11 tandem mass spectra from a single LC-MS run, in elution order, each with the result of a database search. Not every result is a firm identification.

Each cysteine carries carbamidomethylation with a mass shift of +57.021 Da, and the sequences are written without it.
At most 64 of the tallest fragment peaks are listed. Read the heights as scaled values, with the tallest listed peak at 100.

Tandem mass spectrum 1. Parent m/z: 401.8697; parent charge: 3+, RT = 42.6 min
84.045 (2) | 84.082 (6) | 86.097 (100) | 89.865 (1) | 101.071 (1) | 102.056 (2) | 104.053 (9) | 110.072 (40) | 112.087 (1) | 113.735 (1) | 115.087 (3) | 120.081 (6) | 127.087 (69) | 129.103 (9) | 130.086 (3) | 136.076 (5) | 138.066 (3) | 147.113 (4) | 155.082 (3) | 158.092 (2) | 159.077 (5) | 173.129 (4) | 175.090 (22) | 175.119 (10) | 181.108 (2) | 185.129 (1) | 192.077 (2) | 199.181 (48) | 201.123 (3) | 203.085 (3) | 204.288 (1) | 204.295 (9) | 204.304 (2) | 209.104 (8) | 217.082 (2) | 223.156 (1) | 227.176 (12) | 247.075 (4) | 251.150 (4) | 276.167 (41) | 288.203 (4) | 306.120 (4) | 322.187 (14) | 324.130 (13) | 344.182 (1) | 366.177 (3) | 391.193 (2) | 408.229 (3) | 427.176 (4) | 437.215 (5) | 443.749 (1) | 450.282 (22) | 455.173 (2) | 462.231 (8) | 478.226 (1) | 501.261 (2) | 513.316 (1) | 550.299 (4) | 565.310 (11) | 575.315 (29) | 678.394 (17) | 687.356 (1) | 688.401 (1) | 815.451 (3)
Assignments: y1 +K = 147.113, y3 +FR = 450.282, y4 +D = 565.310, y5 +L = 678.394, y6 +H = 815.451, y6²⁺ = 408.229, y7²⁺ +A = 443.749, y8²⁺ +D = 501.261, b2 +AM = 203.085, y1-H2O = 129.103, y1-NH3 = 130.086, a2 = 175.090, int AH-CO = 181.108, int AH = 209.104, int HL-CO = 223.156, int MD = 247.075, int HL = 251.150, int AHL = 322.187, int DAH = 324.130, int HLD = 366.177, int DAHL = 437.215, int MDAH = 455.173, Imm-K-NH3 = 84.082, Imm-L/I = 86.097, Imm-M = 104.053, Imm-H = 110.072, Imm-R-NH3 = 112.087, Imm-F = 120.081
Rank 1: AMDAHLDFRK (99%)
Error: +0.5 ppm
Explained intensity: 52%
Precursor neutral mass: 1202.587 Da
Order taken from the database: A1-M2, F8-R9

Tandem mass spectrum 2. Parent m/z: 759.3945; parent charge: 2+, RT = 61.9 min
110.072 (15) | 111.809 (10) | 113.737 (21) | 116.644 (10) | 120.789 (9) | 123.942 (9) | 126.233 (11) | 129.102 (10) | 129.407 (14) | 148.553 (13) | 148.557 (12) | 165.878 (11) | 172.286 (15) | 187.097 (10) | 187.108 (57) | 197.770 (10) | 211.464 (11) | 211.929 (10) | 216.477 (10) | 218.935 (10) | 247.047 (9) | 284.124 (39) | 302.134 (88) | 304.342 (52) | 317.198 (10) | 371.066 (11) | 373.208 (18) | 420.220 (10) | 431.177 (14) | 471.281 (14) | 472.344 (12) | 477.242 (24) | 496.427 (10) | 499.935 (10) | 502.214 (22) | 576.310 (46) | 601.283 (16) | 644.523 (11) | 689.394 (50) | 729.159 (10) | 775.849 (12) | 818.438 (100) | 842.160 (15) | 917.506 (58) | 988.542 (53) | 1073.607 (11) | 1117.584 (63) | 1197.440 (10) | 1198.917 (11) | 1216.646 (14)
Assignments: y4 = 420.220, y5 +G = 477.242, y6 +V = 576.310, y7 +I = 689.394, y8 +E = 818.438, y9 +V = 917.506, y10 +A = 988.542, y11 +E = 1117.584, y12 +V = 1216.646, b2 +VS = 187.108, b3 +D = 302.134, b6 +VEA = 601.283, b3-H2O = 284.124, int SDVE = 431.177
Rank 1: VSDVEAVEIVGGSTR (99%)
Error: +0.8 ppm
Explained intensity: 58%
Precursor neutral mass: 1516.774 Da
Order taken from the database: V1-S2, G12-R15

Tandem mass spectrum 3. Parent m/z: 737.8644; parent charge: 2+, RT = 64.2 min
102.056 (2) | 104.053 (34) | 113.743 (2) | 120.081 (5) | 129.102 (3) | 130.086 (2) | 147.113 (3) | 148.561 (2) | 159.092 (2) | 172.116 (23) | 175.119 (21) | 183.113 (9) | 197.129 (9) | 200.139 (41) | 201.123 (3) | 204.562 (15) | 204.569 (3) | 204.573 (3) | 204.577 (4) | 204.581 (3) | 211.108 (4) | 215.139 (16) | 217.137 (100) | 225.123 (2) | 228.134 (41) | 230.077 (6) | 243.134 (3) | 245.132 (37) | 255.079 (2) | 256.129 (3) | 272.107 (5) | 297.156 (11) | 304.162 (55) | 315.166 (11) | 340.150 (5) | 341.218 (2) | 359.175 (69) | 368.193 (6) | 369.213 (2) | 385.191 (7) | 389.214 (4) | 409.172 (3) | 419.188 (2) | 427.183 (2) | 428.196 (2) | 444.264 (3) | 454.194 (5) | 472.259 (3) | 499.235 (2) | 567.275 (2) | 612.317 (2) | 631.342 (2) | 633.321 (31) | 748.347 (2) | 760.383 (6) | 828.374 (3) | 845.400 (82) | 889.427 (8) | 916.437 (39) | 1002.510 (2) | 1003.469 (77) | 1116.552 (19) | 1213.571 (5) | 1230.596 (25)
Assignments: y1 +R = 175.119, y2 +E = 304.162, y3 +D = 419.188, y5 +TI = 633.321, y6 +D = 748.347, y7 +P = 845.400, y8 +A = 916.437, y9 +S = 1003.469, y10 +L = 1116.552, y11 +N = 1230.596, b2 +MI = 245.132, b3 +N = 359.175, b4 +L = 472.259, y7-NH3 = 828.374, y11-NH3 = 1213.571, b6-H2O = 612.317, a2 = 217.137, a4 = 444.264, int LS-H2O = 183.113, int TI-H2O = 197.129, int IN-CO = 200.139, int LS = 201.123, int TI = 215.139, int IN = 228.134, int SAP = 256.129, int NLS-H2O = 297.156, int NLS = 315.166, int INL = 341.218, int LSAP = 369.213, Imm-E = 102.056, Imm-M = 104.053
Rank 1: MINLSAPDTIDER (99%)
Error: +0.6 ppm
Explained intensity: 84%
Precursor neutral mass: 1473.714 Da
Order taken from the database: M1-I2, T9-I10

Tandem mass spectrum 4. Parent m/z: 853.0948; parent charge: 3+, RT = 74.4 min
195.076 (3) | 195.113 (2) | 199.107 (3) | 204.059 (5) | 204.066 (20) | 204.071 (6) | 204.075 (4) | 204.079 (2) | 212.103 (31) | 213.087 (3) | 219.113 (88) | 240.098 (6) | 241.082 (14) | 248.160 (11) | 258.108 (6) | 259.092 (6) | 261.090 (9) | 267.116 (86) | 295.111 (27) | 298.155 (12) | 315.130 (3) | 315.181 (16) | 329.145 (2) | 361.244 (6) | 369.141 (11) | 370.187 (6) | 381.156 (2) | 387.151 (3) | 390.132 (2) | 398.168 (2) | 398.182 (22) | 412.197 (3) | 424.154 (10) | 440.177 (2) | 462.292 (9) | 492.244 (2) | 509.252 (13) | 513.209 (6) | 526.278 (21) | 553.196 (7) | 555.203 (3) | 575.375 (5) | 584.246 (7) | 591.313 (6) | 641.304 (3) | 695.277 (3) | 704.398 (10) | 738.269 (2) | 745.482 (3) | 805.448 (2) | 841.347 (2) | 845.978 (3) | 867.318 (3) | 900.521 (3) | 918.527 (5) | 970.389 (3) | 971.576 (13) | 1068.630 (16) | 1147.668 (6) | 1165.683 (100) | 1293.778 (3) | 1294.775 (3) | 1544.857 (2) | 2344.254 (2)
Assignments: y2 +TK = 248.160, y3 +L = 361.244, y4 +T = 462.292, y5 +I = 575.375, y7 +AV = 745.482, y9 +PE = 971.576, y10 +P = 1068.630, y11 +P = 1165.683, y12 +K = 1293.778, y15²⁺ +PNW = 845.978, b2 +YM = 295.111, b3 +E = 424.154, b4 +E = 553.196, b7 +QAD = 867.318, y11-H2O = 1147.668, a2 = 267.116, int PP = 195.113, int PN = 212.103, int DP = 213.087, int EQ-H2O = 240.098, int EE-H2O = 241.082, int EQ = 258.108, int EE = 259.092, int ME = 261.090, int QAD = 315.130, int WK = 315.181, int EQA = 329.145, int EEQ-H2O = 369.141, int EEQ = 387.151, int MEE = 390.132, int ADPN = 398.168, int PNW = 398.182, int PPPEA = 492.244, int DPNW = 513.209, int PNWK = 526.278, int PPPEAV = 591.313, y12 iso1 = 1294.775
Rank 1: YMEEQADPNWKPPPEAVITLTK (99%)
Error: +2.2 ppm
Explained intensity: 69%
Precursor neutral mass: 2556.263 Da
Order taken from the database: Y1-M2, Q5-D7, P8-W10, P14-E15, A16-V17, T21-K22

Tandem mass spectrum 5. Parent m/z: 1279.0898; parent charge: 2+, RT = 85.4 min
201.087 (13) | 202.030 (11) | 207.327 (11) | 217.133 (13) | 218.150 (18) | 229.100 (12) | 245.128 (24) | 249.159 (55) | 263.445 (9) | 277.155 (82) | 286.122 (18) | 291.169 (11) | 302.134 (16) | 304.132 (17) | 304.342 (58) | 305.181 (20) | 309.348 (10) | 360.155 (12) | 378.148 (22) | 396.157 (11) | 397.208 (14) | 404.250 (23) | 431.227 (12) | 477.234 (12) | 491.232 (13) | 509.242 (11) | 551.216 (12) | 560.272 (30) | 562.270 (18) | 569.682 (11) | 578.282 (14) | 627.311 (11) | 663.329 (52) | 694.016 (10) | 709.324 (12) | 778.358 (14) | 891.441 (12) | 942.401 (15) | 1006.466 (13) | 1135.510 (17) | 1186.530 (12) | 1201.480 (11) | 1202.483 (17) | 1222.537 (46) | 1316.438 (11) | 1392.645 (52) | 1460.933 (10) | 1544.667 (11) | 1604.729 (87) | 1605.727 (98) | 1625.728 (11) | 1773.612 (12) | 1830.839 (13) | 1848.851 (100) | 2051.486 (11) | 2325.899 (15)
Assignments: y2 +AK = 218.150, y3 +S = 305.181, y4 +V = 404.250, y7 +SGD = 663.329, y8 +D = 778.358, y9 +I = 891.441, y10 +D = 1006.466, y11 +E = 1135.510, y14 +GLS = 1392.645, y16 +PD = 1604.729, y18 +PF = 1848.851, b2 +LY = 277.155, b4 +MT = 509.242, b6 +AE = 709.324, b11 = 1222.537, y18-H2O = 1830.839, b4-H2O = 491.232, b5-H2O = 562.270, a2 = 249.159, int AE = 201.087, int PF-CO = 217.133, int PF = 245.128, int MTA-H2O = 286.122, int TAE = 302.134, int MTA = 304.132, int FPD = 360.155, int YMT-H2O = 378.148, int YMT = 396.157, int PFPDGL = 627.311, y16 iso1 = 1605.727
Rank 1: LYMTAEPFPDGLSEDIDSGDVSAK (99%)
Error: +2.8 ppm
Explained intensity: 71%
Precursor neutral mass: 2556.165 Da
Order taken from the database: L1-Y2, M3-T4, A5-E6, P7-F8, P9-D10, L12-S13, S18-D20, A23-K24

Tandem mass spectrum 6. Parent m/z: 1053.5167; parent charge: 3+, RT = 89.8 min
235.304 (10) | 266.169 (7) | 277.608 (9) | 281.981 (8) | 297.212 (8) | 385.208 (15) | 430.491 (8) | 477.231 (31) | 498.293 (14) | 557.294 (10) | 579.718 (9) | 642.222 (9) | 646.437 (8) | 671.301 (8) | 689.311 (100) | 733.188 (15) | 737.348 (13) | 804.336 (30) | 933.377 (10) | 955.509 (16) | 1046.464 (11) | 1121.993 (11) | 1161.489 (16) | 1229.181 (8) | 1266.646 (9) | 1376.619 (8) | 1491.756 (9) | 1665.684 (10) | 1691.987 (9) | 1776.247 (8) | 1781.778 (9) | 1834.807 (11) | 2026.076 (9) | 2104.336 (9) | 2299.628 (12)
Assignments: y5 = 477.231, y7 +PD = 689.311, y8 +D = 804.336, y9 +E = 933.377, y10 +L = 1046.464, y11 +D = 1161.489, b4 = 385.208, b5 +L = 498.293, b9 = 955.509, y7-H2O = 671.301
Rank 1: AVVDLSQLEIEKPTEMTLDLEDPDGGSEK (90%)
Error: +1.9 ppm
Explained intensity: 52%
Precursor neutral mass: 3157.528 Da
Order taken from the database: A1-D4, S6-E9, I10-L18, P23-D24, G25-K29

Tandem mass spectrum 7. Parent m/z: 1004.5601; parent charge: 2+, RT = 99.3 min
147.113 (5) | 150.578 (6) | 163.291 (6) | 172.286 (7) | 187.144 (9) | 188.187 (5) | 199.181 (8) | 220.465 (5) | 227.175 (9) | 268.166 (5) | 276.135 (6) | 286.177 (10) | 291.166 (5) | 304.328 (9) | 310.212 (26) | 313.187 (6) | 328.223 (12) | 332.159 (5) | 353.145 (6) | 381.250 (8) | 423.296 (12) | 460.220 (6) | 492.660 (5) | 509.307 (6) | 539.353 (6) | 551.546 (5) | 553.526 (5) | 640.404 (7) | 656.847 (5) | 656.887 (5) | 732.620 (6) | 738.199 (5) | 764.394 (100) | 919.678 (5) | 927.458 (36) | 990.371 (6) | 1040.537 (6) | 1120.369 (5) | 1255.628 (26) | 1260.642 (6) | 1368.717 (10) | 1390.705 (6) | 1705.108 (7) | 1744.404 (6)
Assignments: y1 +K = 147.113, y7 = 764.394, y8 +Y = 927.458, y9 +L = 1040.537, y11 +SQ = 1255.628, y12 +L = 1368.717, b2 +LI = 227.175, b3 +T = 328.223, b6 +IAQ = 640.404, b3-H2O = 310.212, b4-H2O = 423.296, a2 = 199.181, int TIA-H2O = 268.166, int FQ = 276.135, int TIA = 286.177, int IAQ = 313.187, int PSF = 332.159, int PSFQ = 460.220
Rank 1: LITIAQLSQLYPSFQSAK (90%)
Error: +0.8 ppm
Explained intensity: 66%
Precursor neutral mass: 2007.106 Da
Order taken from the database: I4-Q6, S8-Q9, P12-A17

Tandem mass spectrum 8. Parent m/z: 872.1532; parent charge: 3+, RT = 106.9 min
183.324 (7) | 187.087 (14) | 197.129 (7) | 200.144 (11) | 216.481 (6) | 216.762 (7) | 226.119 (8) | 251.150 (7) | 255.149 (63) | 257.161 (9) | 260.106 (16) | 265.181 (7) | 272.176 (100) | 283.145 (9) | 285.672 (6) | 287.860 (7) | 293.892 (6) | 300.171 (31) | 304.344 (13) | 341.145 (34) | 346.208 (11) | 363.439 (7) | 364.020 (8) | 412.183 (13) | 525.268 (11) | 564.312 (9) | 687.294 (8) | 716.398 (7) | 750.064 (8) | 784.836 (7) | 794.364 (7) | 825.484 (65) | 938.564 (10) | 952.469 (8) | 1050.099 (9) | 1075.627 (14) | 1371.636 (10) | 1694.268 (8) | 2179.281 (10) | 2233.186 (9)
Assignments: y3 +AQK = 346.208, y8 = 825.484, y9 +L = 938.564, y10 +H = 1075.627, b2 +WL = 300.171, y2-H2O = 257.161, a2 = 272.176, int PAG = 226.119, int PAGD = 341.145, int PAGDA = 412.183, int PAGDAL = 525.268
Rank 1: WLPAGDALLQM(+15.99)ITIHLPSPVVAQK (60%)
Precursor neutral mass: 2613.438 Da

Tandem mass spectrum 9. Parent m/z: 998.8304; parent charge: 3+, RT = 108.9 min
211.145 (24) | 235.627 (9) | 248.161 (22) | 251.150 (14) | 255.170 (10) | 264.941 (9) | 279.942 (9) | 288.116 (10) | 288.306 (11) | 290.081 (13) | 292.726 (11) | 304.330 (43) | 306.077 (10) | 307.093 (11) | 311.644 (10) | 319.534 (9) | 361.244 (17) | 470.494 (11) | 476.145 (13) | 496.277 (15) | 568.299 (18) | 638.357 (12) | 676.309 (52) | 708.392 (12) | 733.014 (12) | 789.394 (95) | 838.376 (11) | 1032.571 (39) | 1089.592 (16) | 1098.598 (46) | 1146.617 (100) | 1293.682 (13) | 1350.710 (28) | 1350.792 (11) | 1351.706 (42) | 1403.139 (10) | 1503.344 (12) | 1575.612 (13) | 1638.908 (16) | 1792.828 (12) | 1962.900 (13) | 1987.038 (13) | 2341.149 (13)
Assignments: y2 +TK = 248.161, y3 +L = 361.244, y6 +AFE = 708.392, y9 +PLN = 1032.571, y10 +G = 1089.592, y11 +G = 1146.617, y12 +F = 1293.682, y13 +G = 1350.710, b2 +HI = 251.150, b5 +DYF = 676.309, b6 +L = 789.394, b9 +PIV = 1098.598, b18 = 1962.900, int LP = 211.145, int CE = 290.081, int ADCE = 476.145, int PIVAD = 496.277, y13 iso1 = 1351.706
Rank 1: HIDYFLPIVADCEAGFGGPLNAFELTK (90%)
Error: +2.0 ppm
Explained intensity: 64%
Precursor neutral mass: 2993.469 Da
Order taken from the database: H1-I2, D3-F5, P7-V9, A10-A14, P19-N21, A22-E24, T26-K27

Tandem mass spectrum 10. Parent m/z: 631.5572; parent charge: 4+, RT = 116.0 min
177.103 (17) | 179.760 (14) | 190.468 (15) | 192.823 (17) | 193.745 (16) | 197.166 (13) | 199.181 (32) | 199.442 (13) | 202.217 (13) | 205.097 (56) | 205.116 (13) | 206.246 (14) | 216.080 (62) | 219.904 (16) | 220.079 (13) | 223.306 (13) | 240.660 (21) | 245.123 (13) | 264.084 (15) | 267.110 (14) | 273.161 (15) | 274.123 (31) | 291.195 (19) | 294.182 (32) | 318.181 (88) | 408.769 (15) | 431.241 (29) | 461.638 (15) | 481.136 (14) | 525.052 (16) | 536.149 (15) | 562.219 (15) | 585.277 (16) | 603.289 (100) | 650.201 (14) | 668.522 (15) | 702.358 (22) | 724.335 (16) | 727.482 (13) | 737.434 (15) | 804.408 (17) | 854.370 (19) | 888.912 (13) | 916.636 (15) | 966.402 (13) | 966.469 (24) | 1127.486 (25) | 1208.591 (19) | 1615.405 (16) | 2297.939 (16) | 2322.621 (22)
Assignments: y2 +FK = 294.182, y3 +H = 431.241, y5 +GD = 603.289, y6 +V = 702.358, y8 +YT = 966.469, y10 +EI = 1208.591, b2 +FG = 205.097, b3 +I = 318.181, b8 = 966.402, y5-H2O = 585.277, a2 = 177.103, int CMED = 536.149
Rank 1: FGIICMEDLVHEIYTVGDHFK (90%)
Error: +0.9 ppm
Explained intensity: 39%
Precursor neutral mass: 2522.200 Da
Order taken from the database: F1-G2, I4-D8, L9-H11, E12-I13, Y14-T15, G17-D18, F20-K21

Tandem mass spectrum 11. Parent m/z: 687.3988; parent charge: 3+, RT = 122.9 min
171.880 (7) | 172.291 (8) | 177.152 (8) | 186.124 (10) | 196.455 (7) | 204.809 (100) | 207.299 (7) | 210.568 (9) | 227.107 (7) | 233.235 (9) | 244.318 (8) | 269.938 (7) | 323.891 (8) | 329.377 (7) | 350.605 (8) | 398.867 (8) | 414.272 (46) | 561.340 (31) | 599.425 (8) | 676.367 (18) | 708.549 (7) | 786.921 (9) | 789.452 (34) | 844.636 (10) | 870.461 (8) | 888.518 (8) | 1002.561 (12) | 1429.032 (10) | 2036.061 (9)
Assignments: y4 = 414.272, y5 +F = 561.340, y6 +D = 676.367, y7 +L = 789.452, y8 +V = 888.518, y9 +N = 1002.561, b3-H2O²⁺ = 186.124
Rank 1: LKFDLTNLLNVLDFPGLK (90%)
Error: +1.4 ppm
Explained intensity: 37%
Precursor neutral mass: 2059.175 Da
Order taken from the database: L1-L9, P15-K18

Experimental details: Digestion: trypsin. Instrument of acquisition: Q Exactive.